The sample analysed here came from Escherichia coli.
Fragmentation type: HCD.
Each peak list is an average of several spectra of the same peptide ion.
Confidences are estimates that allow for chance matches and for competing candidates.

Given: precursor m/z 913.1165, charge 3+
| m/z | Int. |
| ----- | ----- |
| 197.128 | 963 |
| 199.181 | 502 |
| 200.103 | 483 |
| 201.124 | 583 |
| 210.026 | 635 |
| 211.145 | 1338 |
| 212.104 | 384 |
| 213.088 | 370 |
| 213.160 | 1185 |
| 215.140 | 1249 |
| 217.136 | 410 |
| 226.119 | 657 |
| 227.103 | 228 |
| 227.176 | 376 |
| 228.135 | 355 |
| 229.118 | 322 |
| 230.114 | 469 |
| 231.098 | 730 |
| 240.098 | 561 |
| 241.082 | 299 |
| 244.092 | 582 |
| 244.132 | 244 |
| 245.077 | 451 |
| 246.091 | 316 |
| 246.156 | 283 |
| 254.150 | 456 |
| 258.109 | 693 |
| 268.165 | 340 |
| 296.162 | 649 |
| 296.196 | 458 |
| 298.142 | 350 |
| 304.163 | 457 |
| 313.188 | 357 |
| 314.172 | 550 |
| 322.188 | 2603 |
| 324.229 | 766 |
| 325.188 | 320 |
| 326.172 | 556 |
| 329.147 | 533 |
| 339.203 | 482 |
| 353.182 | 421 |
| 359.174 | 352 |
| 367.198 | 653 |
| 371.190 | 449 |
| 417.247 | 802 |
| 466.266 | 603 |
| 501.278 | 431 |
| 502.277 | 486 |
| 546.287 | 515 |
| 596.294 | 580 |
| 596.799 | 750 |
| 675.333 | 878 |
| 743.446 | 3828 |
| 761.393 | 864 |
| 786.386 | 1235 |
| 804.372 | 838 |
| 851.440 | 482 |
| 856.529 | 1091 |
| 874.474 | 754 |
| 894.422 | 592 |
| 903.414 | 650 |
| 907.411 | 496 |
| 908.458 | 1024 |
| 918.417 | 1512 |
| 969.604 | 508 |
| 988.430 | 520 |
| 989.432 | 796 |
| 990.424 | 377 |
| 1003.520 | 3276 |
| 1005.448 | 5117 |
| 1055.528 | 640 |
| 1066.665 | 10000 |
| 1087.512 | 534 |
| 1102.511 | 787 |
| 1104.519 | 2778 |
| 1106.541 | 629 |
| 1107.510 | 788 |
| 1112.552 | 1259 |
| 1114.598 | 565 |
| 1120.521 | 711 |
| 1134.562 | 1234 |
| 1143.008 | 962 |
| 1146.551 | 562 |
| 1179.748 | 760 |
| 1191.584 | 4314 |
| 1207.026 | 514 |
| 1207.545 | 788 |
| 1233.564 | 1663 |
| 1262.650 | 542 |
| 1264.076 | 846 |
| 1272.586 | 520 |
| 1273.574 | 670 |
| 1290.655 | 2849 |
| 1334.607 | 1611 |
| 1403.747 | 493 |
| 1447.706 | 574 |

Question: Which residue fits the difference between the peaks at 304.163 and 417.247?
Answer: The residue matching the gap of 113.084 is leucine or isoleucine (L/I), residue mass 113.084.

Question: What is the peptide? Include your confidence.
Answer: Q[-17.0265]LAAVAHSLEMGVLTEVSNEEELER
ID confidence: 0.99

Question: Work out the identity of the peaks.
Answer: y8 at 1005.448, b12 at 1191.584, b10 at 1003.520, b13 at 1290.655, y9 at 1104.519, y10 at 1233.564, y11 at 1334.607, y7 at 918.417, int LT at 215.140, b11 at 1134.562, int VL at 213.160, a2 at 197.128, y5 at 675.333, b8 at 761.393, y6 at 804.372, y3 at 417.247, b9 at 874.474, b12++ 13C at 596.799, int TE at 231.098, b4 at 367.198, b3 at 296.162, b5 at 466.266, int SL at 201.124, int NE at 244.092, b12++ at 596.294, y12 at 1447.706, a13 at 1262.650, y8-NH3 at 988.430, y4 at 546.287, b14 at 1403.747, a4 at 339.203, y2 at 304.163, int TE-H2O at 213.088, int AAVA at 313.188, a3 at 268.165, int EV at 229.118

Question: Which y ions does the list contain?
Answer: y2, y3, y4, y5, y6, y7, y8, y9, y10, y11 and y12.

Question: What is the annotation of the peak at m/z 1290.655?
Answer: The peak at m/z 1290.655 belongs to b13, i.e. the first 13 residues (QLAAVAHSLEMGV), charge 1+.

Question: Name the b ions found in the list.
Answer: b3, b4, b5, b8, b9, b10, b11, b12, b13 and b14.